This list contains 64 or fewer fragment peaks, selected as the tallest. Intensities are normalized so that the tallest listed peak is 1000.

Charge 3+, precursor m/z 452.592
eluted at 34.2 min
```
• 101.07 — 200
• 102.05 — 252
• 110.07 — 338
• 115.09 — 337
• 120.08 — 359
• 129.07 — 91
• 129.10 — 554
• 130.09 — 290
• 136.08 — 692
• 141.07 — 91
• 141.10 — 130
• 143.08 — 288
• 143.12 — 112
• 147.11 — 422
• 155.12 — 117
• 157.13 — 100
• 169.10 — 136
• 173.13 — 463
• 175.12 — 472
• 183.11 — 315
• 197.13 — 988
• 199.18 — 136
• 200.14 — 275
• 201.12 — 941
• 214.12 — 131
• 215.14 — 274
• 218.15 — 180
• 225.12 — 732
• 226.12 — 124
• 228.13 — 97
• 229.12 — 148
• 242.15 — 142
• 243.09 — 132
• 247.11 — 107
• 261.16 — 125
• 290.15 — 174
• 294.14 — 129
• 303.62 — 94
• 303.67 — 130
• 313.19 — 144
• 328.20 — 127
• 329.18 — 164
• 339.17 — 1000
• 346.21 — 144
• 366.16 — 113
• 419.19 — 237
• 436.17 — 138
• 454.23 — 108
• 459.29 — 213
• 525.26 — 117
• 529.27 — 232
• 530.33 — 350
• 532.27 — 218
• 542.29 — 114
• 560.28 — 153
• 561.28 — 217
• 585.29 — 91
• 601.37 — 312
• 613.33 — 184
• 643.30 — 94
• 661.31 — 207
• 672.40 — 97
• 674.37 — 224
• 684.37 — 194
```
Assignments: 147.11 is y1 +K, 218.15 is y2 +A, 346.21 is y3 +Q, 459.29 is y4 +L, 530.33 is y5 +A, 601.37 is y6 +A, 672.40 is y7 +A, 542.29 is b5, 613.33 is b6 +A, 684.37 is b7 +A, 129.10 is y1-H2O, 130.09 is y1-NH3, 200.14 is y2-H2O, 201.12 is y2-NH3, 329.18 is y3-NH3, 328.20 is y7-NH3++, 454.23 is b4-NH3, 525.26 is b5-NH3, 214.12 is AAA internal, 313.19 is ALQ internal, 101.07 is immonium Q
Suggested sequence: VDK(+57.02)AAAAAAALQAK
Confidence in the match: 55%
Other contenders: (+57.02)-VDKAAAAAAALQAK (confidence 20%)
Positional isomers that this scan does not fully resolve.

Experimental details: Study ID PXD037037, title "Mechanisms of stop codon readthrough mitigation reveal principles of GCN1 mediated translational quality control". The study covers Caenorhabditis elegans and Homo sapiens. The enzyme used for digestion was trypsin. Data were collected with HCD fragmentation on Q Exactive HF.